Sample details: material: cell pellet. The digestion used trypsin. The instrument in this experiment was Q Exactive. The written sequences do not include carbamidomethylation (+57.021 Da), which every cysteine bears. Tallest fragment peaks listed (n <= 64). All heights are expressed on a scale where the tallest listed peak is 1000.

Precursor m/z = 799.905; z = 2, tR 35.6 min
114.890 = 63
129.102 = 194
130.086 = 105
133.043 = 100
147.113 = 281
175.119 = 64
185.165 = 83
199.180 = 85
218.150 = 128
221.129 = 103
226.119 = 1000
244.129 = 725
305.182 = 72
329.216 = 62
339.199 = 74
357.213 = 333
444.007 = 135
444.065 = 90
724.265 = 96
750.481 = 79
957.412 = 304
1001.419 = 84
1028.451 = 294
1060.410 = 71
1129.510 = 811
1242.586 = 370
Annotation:
ion	m/z
b3-H2O	226.12
y12	1129.51
b3	244.13
y13	1242.59
b4	357.21
y11	1028.45
y1	147.11
y1-H2O	129.10
y2	218.15
y1-NH3	130.09
b4-H2O	339.20
y3	305.18
a4	329.22
Sequence: GSVLITAGGENTATSAK with a sodium ion in place of a proton (+21.982 Da); the site is not settled (highly likely)
Precursor neutral mass: 1597.795 Da